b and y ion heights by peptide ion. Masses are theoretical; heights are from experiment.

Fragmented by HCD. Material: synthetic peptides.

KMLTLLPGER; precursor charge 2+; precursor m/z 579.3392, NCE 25
175.119 131 y1
260.143 309 b2
361.183 36 y3
373.227 297 b3
449.771 24 y8 2+
458.236 809 y4
474.274 155 b4
515.292 48 y9 2+
571.320 999 y5
587.359 274 b5
684.404 369 y6
700.443 321 b6
785.452 630 y7
898.536 868 y8
983.559 36 b9
1029.576 666 y9

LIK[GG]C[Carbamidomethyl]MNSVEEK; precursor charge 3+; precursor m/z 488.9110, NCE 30
147.113 300 y1
227.175 390 b2
252.637 20 y4 2+
276.155 509 y2
296.153 20 y5 2+
315.176 40 b4 2+
353.174 10 y6 2+
405.198 440 y3
437.717 20 b6 2+
469.313 80 b3
481.233 50 b7 2+
498.710 30 y8 2+
504.266 450 y4
591.298 999 y5
619.779 689 y9 2+
629.344 130 b4
676.321 170 y10 2+
705.341 569 y6
760.384 90 b5
836.382 280 y7
874.427 20 b6
961.459 20 b7
996.412 250 y8

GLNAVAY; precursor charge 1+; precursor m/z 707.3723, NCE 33
171.113 200 b2
182.081 30 y1
253.118 70 y2
285.156 949 b3
356.193 999 b4
455.261 160 b5
526.298 40 b6

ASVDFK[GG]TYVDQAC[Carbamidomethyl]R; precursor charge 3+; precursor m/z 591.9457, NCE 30
159.076 200 b2
175.119 70 y1
258.145 10 b3
267.626 10 y4 2+
325.140 20 y5 2+
335.150 110 y2
373.172 80 b4
374.674 30 y6 2+
406.187 250 y3
456.206 20 y7 2+
520.240 30 b5
534.245 390 y4
627.798 190 y9 2+
649.272 999 y5
701.333 170 y10 2+
748.341 500 y6
758.846 110 y11 2+
762.378 50 b6
808.380 60 y12 2+
851.896 30 y13 2+
863.426 60 b7
911.404 300 y7
1012.452 420 y8
1026.489 60 b8
1254.590 40 y9

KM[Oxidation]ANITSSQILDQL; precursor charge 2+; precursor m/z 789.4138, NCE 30
132.102 60 y1
260.160 549 y2
276.138 70 b2
347.175 70 b3
375.187 350 y3
461.218 90 b4
488.271 150 y4
489.240 360 b9 2+
545.782 470 b10 2+
574.302 539 b5
601.356 70 y5
602.324 90 b11 2+
659.837 130 b12 2+
675.349 360 b6
723.867 50 b13 2+
762.381 260 b7
849.413 150 b8
977.472 999 b9
1004.526 40 y9
1090.556 799 b10
1203.640 450 b11
1318.667 240 b12

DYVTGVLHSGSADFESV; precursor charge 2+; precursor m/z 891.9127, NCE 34
118.086 240 y1
205.118 739 y2
279.098 999 b2
334.161 40 y3
378.166 240 b3
479.214 110 b4
481.229 30 y4
518.223 90 y10 2+
536.235 90 b5
635.304 90 b6
748.388 50 b7
885.446 110 b8
972.479 80 b9
1029.500 20 b10
1035.438 50 y10
1116.532 40 b11
1148.522 40 y11
1187.569 70 b12
1302.596 180 b13
1304.612 70 y13
1405.659 40 y14
1449.664 30 b14
1578.707 20 b15

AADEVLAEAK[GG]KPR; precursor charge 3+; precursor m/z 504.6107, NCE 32
143.081 679 b2
175.119 60 y1
258.108 280 b3
272.172 410 y2
321.706 30 y4 2+
357.224 130 y5 2+
387.151 110 b4
400.267 220 y3
421.746 160 y6 2+
457.264 509 y7 2+
486.219 30 b5
513.806 999 y8 2+
563.341 529 y9 2+
599.304 20 b6
627.862 260 y10 2+
642.405 270 y4
685.375 749 y11 2+
713.442 500 y5
720.894 260 y12 2+
842.484 569 y6
913.521 849 y7
1026.605 360 y8
1125.674 40 y9

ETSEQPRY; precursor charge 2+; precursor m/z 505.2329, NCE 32
182.081 10 y1
231.098 40 b2
338.182 70 y2
435.235 999 y3
563.294 480 y4
692.336 210 y5
779.368 589 y6
880.416 60 y7

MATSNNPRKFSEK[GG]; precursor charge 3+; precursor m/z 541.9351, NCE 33
203.085 180 b2
261.156 140 y1
304.133 30 b3
390.198 20 y2
477.230 50 y3
503.277 20 y7 2+
560.299 30 y8 2+
617.320 80 y9 2+
624.299 30 y4
660.836 240 y10 2+
682.325 30 b12 2+
711.360 999 y11 2+
746.879 999 y12 2+
752.394 30 y5
1005.548 100 y7
1119.591 30 y8
1233.633 20 y9
1234.600 10 b11

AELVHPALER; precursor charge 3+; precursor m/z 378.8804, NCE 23
175.119 80 y1
201.087 360 b2
293.171 160 y5 2+
314.171 30 b3
361.701 699 y6 2+
411.235 180 y7 2+
417.246 40 y3
467.777 999 y8 2+
488.283 50 y4
532.298 430 y9 2+
550.298 20 b5
585.336 819 y5
722.394 110 y6
821.463 20 y7